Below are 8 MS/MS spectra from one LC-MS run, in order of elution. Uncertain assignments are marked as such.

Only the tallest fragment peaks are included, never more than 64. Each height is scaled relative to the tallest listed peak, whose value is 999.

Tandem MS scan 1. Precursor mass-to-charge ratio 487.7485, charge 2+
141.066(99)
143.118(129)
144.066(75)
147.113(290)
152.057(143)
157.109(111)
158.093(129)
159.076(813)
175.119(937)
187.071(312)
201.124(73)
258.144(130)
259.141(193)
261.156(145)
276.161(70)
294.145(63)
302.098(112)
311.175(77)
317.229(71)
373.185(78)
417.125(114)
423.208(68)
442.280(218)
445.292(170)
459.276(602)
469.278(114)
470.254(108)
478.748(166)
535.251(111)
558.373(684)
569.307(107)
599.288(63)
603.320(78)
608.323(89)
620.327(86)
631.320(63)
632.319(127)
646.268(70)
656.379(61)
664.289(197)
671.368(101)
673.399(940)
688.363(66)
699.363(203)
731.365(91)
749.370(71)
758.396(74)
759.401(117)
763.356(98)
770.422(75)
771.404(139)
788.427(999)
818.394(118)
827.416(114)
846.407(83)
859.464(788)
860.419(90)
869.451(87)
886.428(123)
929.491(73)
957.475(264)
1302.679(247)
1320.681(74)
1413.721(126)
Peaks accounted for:
  175.119 y1
  317.229 y2
  445.292 y3
  558.373 y4
  673.399 y5
  788.427 y6
  859.464 y7
  187.071 b2
  302.098 b3
  417.125 b4
  157.109 y1-18
  158.093 y1-17
  656.379 y5-17
  770.422 y6-18
  771.404 y6-17
  159.076 a2
  478.748 precursor-18(2+)
Match: DADDLQK[Methyl]R (highly likely)
Chemical formula: C39H67N13O16; Theoretical neutral mass: 973.4829 Da; Matched intensity: 53%; Protein's organism: Homo sapiens

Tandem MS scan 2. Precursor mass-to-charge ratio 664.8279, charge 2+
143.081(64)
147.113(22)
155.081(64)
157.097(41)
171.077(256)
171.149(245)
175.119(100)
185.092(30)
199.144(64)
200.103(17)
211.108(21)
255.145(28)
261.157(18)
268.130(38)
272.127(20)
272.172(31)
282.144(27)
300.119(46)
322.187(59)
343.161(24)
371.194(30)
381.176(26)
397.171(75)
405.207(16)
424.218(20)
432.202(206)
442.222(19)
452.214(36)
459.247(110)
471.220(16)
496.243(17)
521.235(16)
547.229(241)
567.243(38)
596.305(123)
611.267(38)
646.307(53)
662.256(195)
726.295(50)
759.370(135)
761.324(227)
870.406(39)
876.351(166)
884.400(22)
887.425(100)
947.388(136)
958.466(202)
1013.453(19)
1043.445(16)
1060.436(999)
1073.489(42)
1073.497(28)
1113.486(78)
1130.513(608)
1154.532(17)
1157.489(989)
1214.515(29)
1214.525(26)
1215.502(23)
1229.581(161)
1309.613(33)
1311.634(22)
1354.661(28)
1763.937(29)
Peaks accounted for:
  175.119 y1
  322.187 y2
  459.247 y3
  596.305 y4
  759.370 y5
  887.425 y6
  958.466 y7
  1073.489 y8
  1130.513 y9
  1229.581 y10
  199.144 b2
  371.194 b4
  870.406 b8
  1154.532 b10
  471.220 y7-17(2+)
  1113.486 y9-17
  424.218 b5-18
  171.149 a2
  343.161 internal-VGDA
Match: VVGDAQYHHFR (almost certain)
Chemical formula: C60H85N19O16; Theoretical neutral mass: 1327.6422 Da; Matched intensity: 32%; Protein's organism: Homo sapiens; Peptide ends: one end was not made by the enzyme

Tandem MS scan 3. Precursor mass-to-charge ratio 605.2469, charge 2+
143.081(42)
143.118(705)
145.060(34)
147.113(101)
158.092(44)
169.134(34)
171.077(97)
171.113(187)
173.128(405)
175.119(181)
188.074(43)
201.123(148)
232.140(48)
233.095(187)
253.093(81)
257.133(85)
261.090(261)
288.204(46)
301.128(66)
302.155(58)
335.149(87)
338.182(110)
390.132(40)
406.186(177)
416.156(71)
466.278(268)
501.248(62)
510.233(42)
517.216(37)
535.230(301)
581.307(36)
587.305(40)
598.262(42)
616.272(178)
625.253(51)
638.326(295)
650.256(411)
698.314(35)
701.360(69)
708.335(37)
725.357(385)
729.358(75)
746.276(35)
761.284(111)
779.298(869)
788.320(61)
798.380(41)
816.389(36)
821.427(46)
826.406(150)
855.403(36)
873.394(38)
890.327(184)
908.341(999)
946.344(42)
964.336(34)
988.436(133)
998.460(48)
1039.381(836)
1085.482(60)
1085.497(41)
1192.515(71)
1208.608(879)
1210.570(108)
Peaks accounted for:
  175.119 y1
  232.140 y2
  335.149 y3
  406.186 y4
  535.230 y5
  650.256 y6
  779.298 y7
  908.341 y8
  1039.381 y9
  171.113 b2
  302.155 b3
  158.092 y1-17
  517.216 y5-18
  761.284 y7-18
  890.327 y8-18
  143.118 a2
  233.095 internal-ME-28
  261.090 internal-ME
  390.132 internal-MEE
Match: GIMEEDEACGR (almost certain)
Chemical formula: C46H76N14O20S2; Theoretical neutral mass: 1208.4802 Da; Matched intensity: 54%; Protein's organism: Homo sapiens

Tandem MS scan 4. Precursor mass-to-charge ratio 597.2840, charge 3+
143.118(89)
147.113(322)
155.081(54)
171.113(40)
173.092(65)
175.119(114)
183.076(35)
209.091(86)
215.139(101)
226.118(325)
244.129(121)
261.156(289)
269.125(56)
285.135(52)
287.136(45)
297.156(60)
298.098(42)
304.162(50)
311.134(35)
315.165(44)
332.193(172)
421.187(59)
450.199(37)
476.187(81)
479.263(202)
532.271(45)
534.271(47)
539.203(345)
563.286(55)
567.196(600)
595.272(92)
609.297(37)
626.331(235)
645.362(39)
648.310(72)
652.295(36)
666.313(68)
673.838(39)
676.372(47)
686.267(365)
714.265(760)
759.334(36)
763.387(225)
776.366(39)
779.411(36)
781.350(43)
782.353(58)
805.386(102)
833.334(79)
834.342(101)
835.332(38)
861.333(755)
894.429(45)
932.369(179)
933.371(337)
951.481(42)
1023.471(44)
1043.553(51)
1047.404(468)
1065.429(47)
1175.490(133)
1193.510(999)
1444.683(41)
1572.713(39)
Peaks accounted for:
  175.119 y1
  421.187 y3
  534.271 y4
  648.310 y5
  776.366 y6
  673.838 y11(2+)
  759.334 y6-17
  1444.683 y12-17
  1572.713 y13-17
  183.076 b2-18
  311.134 b3-18
  782.353 b7-18
  173.092 a2
Match: EAQDVK[Methyl]DVDQNLMDR (less likely)

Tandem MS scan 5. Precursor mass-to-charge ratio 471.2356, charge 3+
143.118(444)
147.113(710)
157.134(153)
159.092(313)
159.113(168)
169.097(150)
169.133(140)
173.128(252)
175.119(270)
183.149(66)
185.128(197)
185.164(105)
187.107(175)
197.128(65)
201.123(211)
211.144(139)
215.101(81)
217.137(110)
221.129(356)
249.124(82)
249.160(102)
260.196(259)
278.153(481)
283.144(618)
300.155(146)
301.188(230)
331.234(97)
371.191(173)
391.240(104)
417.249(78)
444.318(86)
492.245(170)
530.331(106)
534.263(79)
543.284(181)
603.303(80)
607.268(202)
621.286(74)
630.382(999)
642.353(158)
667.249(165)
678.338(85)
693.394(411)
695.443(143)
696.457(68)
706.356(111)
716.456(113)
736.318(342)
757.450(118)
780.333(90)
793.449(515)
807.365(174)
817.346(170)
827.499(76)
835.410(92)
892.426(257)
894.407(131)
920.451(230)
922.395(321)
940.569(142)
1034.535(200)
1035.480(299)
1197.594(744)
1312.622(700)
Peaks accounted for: none made
Match: unassigned

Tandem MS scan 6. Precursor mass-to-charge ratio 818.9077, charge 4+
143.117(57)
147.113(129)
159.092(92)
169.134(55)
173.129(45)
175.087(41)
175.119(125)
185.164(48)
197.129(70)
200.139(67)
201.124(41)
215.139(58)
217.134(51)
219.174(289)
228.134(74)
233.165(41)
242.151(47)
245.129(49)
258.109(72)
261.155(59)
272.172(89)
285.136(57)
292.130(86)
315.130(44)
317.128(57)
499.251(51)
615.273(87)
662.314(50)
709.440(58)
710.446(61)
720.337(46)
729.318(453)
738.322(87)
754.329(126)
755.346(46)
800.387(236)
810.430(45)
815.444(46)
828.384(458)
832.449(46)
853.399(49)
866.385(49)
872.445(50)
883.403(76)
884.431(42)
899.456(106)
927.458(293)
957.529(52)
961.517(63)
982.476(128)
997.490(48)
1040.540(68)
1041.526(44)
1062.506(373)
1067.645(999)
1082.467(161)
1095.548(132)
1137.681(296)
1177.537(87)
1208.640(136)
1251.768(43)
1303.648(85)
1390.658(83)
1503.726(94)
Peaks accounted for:
  147.113 y1
  738.322 y6
  866.385 y7
  1062.506 y9
  1177.537 y10
  1390.658 y12
  1503.726 y13
  615.273 b5
  729.318 b6
  828.384 b7
  927.458 b8
  1040.540 b9
  292.130 y5-18(2+)
  800.387 y14-17(2+)
  899.456 a8
  315.130 internal-EAN
Match: REEEANVVLTGTVEEILNVDPVQHTYSCK (highly likely)
Chemical formula: C140H226N38O50S; Theoretical neutral mass: 3271.6031 Da; Matched intensity: 37%; Protein's organism: Homo sapiens

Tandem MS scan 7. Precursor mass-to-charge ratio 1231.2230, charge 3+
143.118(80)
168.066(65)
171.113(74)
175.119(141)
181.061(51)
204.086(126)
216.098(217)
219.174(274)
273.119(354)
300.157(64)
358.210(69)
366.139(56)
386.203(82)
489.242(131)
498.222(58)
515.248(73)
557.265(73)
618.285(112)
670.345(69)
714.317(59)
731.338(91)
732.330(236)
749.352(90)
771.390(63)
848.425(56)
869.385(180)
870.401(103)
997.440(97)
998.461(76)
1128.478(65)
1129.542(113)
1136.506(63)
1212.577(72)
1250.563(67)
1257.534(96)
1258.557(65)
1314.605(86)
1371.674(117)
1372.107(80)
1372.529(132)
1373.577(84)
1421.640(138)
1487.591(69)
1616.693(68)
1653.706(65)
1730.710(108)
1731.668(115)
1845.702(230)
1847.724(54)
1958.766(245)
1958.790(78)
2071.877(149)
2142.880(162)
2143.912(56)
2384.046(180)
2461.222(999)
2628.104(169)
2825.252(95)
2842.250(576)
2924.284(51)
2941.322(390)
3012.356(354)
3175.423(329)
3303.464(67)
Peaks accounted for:
  175.119 y1
  489.242 y4
  618.285 y5
  732.330 y6
  869.385 y7
  997.440 y8
  1128.478 y9
  1257.534 y10
  1487.591 y12
  1845.702 y15
  1958.766 y16
  2071.877 y17
  2142.880 y18
  2384.046 y20
  2628.104 y22
  2842.250 y24
  1421.640 y24(2+)
  2941.322 y25
  3012.356 y26
  3175.423 y27
  216.098 b2
  273.119 b3
  386.203 b4
  515.248 b5
  749.352 b7
  848.425 b8
  714.317 y6-18
  2825.252 y24-17
  2924.284 y25-17
  498.222 b5-17
  731.338 b7-18
  358.210 a4
  143.118 internal-GL-28
  171.113 internal-GL
  300.157 internal-GLE
Match: SQGLEYAVTIEDLQALLDNEDDEMQHNEGQER with an M+2 precursor (almost certain)
Chemical formula: C152H237N43O62S; Theoretical neutral mass: 3688.6435 Da; Matched intensity: 62%; Protein's organism: Homo sapiens

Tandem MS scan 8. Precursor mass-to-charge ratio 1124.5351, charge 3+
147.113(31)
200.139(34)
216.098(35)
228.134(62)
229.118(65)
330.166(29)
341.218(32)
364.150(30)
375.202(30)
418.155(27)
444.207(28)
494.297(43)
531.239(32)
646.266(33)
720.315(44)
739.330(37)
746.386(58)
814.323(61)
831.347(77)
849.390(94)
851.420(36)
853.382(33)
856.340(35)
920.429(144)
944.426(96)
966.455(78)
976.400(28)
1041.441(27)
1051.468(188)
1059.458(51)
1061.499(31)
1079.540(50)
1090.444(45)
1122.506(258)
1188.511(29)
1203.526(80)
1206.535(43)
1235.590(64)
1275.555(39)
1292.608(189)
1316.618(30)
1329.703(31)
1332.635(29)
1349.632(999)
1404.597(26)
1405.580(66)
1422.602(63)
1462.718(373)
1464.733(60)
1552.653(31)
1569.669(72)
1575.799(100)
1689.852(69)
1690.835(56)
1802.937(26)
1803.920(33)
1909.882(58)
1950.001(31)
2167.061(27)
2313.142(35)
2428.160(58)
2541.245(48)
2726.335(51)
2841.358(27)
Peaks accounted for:
  147.113 y1
  494.297 y4
  746.386 y6
  849.390 y7
  920.429 y8
  1051.468 y9
  1122.506 y10
  1235.590 y11
  1292.608 y12
  1349.632 y13
  1462.718 y14
  1575.799 y15
  1689.852 y16
  1802.937 y17
  1950.001 y18
  2313.142 y21
  2428.160 y22
  2541.245 y23
  2726.335 y25
  2841.358 y26
  229.118 b2
  330.166 b3
  444.207 b4
  531.239 b5
  646.266 b6
  831.347 b8
  944.426 b9
  1059.458 b10
  1206.535 b11
  1422.602 b13
  1569.669 b14
  1909.882 b17
  814.323 b8-17
  1041.441 b10-18
  1188.511 b11-18
  1275.555 b12-18
  1404.597 b13-18
  1405.580 b13-17
  1552.653 b14-17
  200.139 internal-LN-28
  216.098 internal-TN
  228.134 internal-LN
  341.218 internal-LNL
  364.150 internal-FSE
  375.202 internal-FLN
  418.155 internal-DTNS
Match: LDTNSDGQLDFSEFLNLIGGLAMACHDSFLK (almost certain)
Chemical formula: C148H227N37O49S2; Theoretical neutral mass: 3370.5850 Da; Matched intensity: 84%; Protein's organism: Homo sapiens

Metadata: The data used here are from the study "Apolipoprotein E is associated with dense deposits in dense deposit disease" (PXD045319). Sample origin: Homo sapiens. The digestion used trypsin.